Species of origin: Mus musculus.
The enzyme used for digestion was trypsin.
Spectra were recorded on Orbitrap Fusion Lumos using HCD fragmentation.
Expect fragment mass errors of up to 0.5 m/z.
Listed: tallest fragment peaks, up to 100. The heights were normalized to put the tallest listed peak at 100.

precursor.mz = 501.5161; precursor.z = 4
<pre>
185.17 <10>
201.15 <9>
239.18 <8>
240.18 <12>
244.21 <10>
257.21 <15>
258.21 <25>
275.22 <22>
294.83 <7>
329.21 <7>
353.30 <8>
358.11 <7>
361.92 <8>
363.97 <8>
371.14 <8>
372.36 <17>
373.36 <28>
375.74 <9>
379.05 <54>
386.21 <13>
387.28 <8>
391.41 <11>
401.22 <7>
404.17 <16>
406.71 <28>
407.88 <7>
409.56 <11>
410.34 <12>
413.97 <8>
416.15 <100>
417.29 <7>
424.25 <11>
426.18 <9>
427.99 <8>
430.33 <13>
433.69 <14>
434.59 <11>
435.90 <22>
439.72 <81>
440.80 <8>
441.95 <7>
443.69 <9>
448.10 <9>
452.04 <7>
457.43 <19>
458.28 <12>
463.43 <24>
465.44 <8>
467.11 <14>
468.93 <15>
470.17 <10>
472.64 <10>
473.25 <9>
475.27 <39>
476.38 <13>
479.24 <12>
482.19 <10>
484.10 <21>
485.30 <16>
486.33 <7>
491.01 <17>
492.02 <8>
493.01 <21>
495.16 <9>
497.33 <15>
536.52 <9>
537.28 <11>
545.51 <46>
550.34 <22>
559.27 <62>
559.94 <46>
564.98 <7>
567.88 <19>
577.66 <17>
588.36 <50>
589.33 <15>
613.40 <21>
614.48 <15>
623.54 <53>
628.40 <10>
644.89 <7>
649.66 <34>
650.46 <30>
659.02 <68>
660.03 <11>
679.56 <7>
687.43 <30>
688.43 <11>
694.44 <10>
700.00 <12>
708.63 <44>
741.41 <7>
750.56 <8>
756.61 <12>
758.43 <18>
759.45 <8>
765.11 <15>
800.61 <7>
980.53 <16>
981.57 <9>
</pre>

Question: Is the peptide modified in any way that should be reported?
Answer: No, nothing to report.

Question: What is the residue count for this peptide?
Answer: It has 17 residues.

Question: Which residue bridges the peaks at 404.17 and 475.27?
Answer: The step is 71.10; alanine (A) has residue mass 71.04 and matches it.

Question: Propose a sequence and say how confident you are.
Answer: SRQLQHTEHQAVLAEQK, 99%

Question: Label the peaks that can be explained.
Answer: 416.15 b10+++; 439.72 b11+++; 659.02 b11++; 559.27 b9++; 623.54 b10++; 588.36 y5; 708.63 b12++; 475.27 y4; 687.43 y6; 258.21 y2-NH3; 275.22 y2; 613.40 b5; 758.43 y7; 491.01 b8++; 404.17 y3; 980.53 b8; 765.11 b13++; 589.33 y5 isotope; 257.21 y2-H2O; 476.38 y4 isotope; 386.21 y3-H2O; 688.43 y6 isotope; 244.21 b2; 981.57 b8 isotope; 443.69 y8++; 375.74 b6++; 759.45 y7 isotope; 750.56 b6; 294.83 y5++; 741.41 y7-NH3; 800.61 b14++

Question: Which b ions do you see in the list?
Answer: b2, b5, b6, b8, b9, b10, b11, b12, b13 and b14.

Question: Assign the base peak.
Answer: m/z 416.15: b10+++, the first 10 residues (SRQLQHTEHQ), charge 3+.

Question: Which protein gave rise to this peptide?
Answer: ATP-binding cassette sub-family C member 5 (Abcc5, Q9R1X5), residues 530 to 546.